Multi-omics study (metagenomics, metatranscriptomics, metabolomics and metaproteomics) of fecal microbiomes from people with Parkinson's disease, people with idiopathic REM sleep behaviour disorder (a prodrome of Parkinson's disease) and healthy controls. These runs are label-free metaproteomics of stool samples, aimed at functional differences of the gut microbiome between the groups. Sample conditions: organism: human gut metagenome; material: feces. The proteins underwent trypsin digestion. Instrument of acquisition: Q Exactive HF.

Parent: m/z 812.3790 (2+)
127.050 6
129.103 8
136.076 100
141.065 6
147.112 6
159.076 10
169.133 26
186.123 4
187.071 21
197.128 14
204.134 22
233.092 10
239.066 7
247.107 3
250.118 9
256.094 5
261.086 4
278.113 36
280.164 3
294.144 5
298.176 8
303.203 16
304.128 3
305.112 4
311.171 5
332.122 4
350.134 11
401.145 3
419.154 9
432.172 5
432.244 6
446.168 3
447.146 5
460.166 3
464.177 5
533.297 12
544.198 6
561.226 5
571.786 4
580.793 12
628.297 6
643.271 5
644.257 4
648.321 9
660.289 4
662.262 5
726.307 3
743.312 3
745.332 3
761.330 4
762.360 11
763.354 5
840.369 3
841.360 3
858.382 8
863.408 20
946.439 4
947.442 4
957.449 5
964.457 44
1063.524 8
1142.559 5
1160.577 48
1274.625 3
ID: GEYNPVTTNDTEVGK, 99%
Formula: C68H106N18O28 | Calculated monoisotopic mass: 1622.7424 Da | Intensity explained: 84% | Bond coverage: 13 of 14 | Measured neutral mass: 1622.743 Da
Explained peaks:
Imm-Y 136.076
y11 1160.577
y9 964.457
internal YN 278.113
internal PV-CO 169.133
y2 204.134
b2 187.071
y8 863.408
y3 303.203
internal PV 197.128
y11++ 580.793
y5 533.297
y7 762.360
b3 350.134
a2 159.076
internal YN-CO 250.118
y6 648.321
y10 1063.524
internal PVT 298.176
y1-H2O 129.103
b5-NH3 544.198
y1 147.112
internal PVTTND 628.297
y4 432.244
y7 13C 763.354
b5 561.226
b4-NH3 447.146
b6-NH3 643.271
internal NPV 311.171
y11-H2O 1142.559
b4 464.177
internal TTND 432.172
y11-H2O++ 571.786
y2-H2O 186.123
b3-H2O 332.122
y9-H2O 13C 947.442
y9-H2O 946.439
internal PVT-H2O 280.164
y7-NH3 745.332
y12 1274.625
b4-H2O 446.168
internal NDTE 460.166